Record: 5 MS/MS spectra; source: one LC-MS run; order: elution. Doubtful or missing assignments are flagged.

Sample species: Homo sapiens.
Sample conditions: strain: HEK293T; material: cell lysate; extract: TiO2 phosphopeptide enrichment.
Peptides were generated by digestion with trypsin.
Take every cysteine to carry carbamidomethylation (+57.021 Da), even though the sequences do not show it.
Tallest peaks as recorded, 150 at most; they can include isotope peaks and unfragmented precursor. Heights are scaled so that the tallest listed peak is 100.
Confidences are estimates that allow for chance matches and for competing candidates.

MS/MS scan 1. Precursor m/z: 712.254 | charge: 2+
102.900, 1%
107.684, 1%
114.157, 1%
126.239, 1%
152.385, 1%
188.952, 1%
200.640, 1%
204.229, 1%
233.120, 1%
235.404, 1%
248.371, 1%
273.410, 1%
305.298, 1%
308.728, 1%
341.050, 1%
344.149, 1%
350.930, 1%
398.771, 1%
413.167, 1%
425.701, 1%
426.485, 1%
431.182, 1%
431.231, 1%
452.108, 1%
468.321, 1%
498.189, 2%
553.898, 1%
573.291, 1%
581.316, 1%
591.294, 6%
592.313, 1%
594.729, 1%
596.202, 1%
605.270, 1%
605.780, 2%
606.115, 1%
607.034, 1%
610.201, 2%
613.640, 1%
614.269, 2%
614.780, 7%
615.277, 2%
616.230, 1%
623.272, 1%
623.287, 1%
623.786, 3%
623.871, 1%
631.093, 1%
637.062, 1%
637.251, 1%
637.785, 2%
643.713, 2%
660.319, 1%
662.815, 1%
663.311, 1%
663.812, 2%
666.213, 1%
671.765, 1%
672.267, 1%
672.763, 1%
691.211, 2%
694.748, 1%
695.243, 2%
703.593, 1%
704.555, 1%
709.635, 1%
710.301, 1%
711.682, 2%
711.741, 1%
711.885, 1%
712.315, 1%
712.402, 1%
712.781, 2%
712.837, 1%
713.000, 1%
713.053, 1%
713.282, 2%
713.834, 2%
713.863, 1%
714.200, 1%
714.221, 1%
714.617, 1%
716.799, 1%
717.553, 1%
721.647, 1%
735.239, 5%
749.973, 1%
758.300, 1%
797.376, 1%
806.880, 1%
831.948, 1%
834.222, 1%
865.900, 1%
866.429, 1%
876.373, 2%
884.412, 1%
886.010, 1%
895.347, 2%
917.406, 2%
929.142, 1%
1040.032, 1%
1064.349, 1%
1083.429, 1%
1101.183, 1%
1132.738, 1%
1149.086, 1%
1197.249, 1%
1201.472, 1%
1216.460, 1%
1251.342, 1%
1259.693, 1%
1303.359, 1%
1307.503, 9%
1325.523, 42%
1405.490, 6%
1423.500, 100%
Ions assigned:
| m/z | ion |
|---|---|
| 591.294 | y5 |
| 758.300 | y6 |
| 895.347 | y7 |
| 643.713 | y10++ |
| 666.213 | b5 |
| 573.291 | y5-H2O |
| 660.319 | y6-H3PO4 |
| 797.376 | y7-H3PO4 |
| 884.412 | y8-H3PO4 |
| 594.729 | y10-H3PO4++ |
| 344.149 | b3-H3PO4 |
| 431.182 | b4-H3PO4 |
| 735.239 | b6-H3PO4 |
| 1423.500 | p |
Shortlist:
1. HS[Phospho]HSHS[Phospho]PMSTR (prob. 0.85)
2. none of these (prob. 0.15)
Molecular formula: C50H80N20O23P2S

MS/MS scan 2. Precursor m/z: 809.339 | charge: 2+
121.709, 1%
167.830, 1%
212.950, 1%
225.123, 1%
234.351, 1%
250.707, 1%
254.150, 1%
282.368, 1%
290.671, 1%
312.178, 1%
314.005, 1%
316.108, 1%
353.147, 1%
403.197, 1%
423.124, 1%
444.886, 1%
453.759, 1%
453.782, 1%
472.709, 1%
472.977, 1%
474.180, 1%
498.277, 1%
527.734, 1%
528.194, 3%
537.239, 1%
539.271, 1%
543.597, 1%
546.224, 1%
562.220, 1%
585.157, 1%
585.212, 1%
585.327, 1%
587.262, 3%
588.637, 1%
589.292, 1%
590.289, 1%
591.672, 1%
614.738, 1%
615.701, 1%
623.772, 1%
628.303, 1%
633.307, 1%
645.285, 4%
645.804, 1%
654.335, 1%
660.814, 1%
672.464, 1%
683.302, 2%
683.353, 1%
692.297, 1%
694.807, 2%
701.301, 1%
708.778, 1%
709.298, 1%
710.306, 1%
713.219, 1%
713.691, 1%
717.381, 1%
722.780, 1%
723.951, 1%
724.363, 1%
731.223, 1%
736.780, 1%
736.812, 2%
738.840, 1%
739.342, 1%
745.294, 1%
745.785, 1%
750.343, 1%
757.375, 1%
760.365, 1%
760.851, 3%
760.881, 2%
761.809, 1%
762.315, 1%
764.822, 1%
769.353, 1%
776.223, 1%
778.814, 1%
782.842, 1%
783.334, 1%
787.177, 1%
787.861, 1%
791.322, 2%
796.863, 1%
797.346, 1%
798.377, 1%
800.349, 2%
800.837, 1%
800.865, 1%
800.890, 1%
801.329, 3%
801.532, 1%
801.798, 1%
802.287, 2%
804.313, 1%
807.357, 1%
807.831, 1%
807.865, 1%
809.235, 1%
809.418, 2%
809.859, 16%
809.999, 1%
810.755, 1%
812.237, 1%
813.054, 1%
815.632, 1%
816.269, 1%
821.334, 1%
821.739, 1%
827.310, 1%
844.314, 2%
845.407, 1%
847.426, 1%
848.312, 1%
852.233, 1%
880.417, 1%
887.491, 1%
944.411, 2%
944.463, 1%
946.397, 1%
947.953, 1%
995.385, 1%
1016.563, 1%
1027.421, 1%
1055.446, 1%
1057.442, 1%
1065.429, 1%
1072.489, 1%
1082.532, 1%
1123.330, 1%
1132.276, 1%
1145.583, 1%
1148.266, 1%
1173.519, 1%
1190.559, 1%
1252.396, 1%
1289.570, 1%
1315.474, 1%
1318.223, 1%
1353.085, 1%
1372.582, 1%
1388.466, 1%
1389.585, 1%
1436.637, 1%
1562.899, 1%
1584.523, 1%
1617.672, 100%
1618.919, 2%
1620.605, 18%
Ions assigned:
| m/z | ion |
|---|---|
| 683.302 | y4 |
| 797.346 | y5 |
| 944.411 | y6 |
| 472.709 | y6++ |
| 1072.489 | y7 |
| 1173.519 | y8 |
| 587.262 | y8++ |
| 709.298 | y10++ |
| 821.334 | b7 |
| 1315.474 | b10 |
| 1055.446 | y7-NH3 |
| 764.822 | y11-H2O++ |
| 528.194 | b5-H2O |
| 804.313 | b7-NH3 |
| 800.837 | p-NH3++ |
| 1617.672 | p |
Shortlist:
1. AEEDTQFNY[Phospho]HRK (prob. 0.90)
Molecular formula: C66H97N20O26P

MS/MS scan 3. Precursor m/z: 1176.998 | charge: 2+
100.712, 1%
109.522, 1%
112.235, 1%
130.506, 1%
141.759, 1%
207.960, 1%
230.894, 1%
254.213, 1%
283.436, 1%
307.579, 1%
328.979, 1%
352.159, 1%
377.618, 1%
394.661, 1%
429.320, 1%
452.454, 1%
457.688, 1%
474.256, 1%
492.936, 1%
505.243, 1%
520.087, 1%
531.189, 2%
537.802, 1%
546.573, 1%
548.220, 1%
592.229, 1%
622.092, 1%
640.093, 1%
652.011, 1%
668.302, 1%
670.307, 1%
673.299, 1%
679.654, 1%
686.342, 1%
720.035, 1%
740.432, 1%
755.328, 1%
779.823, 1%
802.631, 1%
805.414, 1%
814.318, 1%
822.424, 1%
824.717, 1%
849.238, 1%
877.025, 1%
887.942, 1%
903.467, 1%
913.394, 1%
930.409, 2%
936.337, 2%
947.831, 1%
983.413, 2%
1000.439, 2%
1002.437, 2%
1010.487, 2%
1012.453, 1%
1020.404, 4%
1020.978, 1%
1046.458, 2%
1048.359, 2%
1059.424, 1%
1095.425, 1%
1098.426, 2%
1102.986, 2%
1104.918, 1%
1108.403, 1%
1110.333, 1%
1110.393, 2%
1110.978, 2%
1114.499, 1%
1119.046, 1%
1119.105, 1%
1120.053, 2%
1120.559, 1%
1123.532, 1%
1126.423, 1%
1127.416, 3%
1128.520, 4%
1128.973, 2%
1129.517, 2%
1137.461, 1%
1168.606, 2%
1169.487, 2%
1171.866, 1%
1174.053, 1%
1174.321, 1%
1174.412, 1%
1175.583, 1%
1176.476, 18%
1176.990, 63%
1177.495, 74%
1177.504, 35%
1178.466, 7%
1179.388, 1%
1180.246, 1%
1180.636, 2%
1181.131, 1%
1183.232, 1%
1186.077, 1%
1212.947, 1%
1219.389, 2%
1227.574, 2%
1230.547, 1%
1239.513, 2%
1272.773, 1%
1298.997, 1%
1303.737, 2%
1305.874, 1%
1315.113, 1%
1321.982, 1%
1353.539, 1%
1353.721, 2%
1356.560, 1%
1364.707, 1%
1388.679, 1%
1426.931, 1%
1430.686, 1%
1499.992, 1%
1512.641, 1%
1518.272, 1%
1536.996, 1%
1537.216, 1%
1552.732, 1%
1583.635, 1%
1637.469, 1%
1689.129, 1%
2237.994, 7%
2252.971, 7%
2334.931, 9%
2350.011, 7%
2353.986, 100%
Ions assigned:
| m/z | ion |
|---|---|
| 505.243 | y4 |
| 668.302 | y5 |
| 755.328 | y6 |
| 913.394 | y8 |
| 1000.439 | y9 |
| 1114.499 | y10 |
| 1227.574 | y11 |
| 548.220 | b5 |
| 1126.423 | b10 |
| 1239.513 | b11 |
| 1353.539 | b12 |
| 983.413 | y9-NH3 |
| 531.189 | b5-NH3 |
| 1108.403 | b10-H2O |
| 1176.990 | p++ |
| 1177.495 | p++ iso1 |
Shortlist:
1. CGTQTSS[Phospho]PQVLNSSASYSENR (prob. 0.65)
2. CGTQTS[Phospho]SPQVLNSSASYSENR (prob. 0.20)
3. none of these (prob. 0.15)
Same sequence; the site is what is uncertain.

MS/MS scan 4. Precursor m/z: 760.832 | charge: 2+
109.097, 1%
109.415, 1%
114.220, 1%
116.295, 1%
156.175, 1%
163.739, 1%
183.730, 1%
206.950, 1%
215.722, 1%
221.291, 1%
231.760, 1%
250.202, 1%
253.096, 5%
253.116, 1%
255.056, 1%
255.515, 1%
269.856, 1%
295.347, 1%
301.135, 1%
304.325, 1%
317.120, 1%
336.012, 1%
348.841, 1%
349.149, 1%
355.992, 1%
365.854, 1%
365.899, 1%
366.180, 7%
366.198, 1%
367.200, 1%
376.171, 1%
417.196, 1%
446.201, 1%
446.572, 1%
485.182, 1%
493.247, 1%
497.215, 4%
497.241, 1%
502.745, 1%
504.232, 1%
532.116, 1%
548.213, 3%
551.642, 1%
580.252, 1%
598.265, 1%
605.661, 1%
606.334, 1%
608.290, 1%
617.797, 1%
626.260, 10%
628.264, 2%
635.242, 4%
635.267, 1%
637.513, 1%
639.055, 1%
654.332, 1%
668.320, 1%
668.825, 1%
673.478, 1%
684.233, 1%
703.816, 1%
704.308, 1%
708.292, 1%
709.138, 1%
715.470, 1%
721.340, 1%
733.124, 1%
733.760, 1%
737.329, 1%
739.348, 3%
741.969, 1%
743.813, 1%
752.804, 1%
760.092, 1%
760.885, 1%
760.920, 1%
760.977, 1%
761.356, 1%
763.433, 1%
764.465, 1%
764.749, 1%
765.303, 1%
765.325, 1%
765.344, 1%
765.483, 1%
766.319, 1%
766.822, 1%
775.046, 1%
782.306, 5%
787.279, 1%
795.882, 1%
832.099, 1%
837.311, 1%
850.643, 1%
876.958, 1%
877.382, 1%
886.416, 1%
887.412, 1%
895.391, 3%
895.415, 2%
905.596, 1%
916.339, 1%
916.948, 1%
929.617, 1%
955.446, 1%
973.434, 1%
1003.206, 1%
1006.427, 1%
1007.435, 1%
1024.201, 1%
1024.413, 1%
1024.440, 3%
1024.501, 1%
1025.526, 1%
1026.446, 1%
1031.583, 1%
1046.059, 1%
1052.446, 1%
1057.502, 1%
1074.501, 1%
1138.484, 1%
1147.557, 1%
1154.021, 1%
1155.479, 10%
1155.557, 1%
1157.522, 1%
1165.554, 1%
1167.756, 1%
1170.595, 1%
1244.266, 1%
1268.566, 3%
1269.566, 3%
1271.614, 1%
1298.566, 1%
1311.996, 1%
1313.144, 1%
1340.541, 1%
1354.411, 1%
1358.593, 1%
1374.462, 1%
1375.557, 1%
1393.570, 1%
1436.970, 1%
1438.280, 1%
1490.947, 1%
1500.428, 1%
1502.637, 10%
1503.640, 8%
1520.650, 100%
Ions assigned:
| m/z | ion |
|---|---|
| 548.213 | y4 |
| 635.242 | y5 |
| 782.306 | y6 |
| 895.391 | y7 |
| 1024.440 | y8 |
| 1155.479 | y9 |
| 1268.566 | y10 |
| 253.096 | b2 |
| 366.180 | b3 |
| 497.215 | b4 |
| 626.260 | b5 |
| 739.348 | b6 |
| 886.416 | b7 |
| 973.434 | b8 |
| 1074.501 | b9 |
| 877.382 | y7-H2O |
| 1006.427 | y8-H2O |
| 721.340 | b6-H2O |
| 955.446 | b8-H2O |
| 598.265 | a5 |
| 1520.650 | p |
| 887.412 | b7 iso1 |
| 1007.435 | y8-H2O iso1 |
| 1269.566 | y10 iso1 |
Shortlist:
1. DHIMEIFSTY[Phospho]GK (prob. 0.60)
2. DHIMEIFST[Phospho]YGK (prob. 0.25)
3. DHIMEIFS[Phospho]TYGK (prob. 0.10)
Same sequence; the site is what is uncertain.

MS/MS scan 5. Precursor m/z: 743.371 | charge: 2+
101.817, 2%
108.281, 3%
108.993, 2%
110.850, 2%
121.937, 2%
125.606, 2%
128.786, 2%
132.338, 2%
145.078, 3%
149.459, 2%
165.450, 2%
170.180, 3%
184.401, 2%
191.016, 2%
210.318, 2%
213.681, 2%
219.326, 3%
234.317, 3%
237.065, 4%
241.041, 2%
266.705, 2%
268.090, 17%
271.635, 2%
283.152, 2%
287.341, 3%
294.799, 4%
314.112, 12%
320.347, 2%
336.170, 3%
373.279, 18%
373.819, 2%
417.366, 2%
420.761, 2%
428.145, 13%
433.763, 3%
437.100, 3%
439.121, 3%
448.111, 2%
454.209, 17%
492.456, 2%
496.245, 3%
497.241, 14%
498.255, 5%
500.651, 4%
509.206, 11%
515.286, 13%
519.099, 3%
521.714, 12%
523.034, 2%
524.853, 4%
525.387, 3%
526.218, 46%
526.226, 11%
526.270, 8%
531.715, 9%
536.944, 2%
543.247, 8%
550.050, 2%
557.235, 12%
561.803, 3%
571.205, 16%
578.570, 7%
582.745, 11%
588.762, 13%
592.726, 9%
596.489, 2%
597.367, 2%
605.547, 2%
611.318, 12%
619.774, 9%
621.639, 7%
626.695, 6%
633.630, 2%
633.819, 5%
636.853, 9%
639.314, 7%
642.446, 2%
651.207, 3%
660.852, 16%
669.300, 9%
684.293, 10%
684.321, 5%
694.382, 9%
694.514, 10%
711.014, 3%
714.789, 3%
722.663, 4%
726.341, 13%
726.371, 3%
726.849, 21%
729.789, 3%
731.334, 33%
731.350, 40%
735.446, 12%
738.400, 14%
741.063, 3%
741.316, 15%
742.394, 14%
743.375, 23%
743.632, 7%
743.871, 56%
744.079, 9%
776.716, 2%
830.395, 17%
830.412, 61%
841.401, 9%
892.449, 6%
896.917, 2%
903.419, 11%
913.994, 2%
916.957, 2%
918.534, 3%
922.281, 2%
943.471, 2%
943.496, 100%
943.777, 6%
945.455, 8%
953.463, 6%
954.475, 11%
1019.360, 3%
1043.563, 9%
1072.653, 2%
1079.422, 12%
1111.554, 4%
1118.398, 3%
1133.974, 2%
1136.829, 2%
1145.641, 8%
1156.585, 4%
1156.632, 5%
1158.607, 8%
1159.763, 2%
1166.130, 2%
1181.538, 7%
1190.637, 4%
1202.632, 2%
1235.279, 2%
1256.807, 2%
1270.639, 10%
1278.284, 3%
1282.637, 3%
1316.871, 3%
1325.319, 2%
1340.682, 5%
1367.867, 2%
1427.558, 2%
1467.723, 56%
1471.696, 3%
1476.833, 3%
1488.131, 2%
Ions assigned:
| m/z | ion |
|---|---|
| 373.279 | y3 |
| 731.334 | y5 |
| 830.412 | y6 |
| 943.496 | y7 |
| 1156.585 | y9 |
| 1270.639 | y10 |
| 543.247 | b5 |
| 526.226 | b5-NH3 |
| 639.314 | b6-NH3 |
| 694.382 | p-H3PO4++ |
Shortlist:
1. QSNNVLVY[Phospho]DLLK (prob. 0.98)
Molecular formula: C63H105N16O23P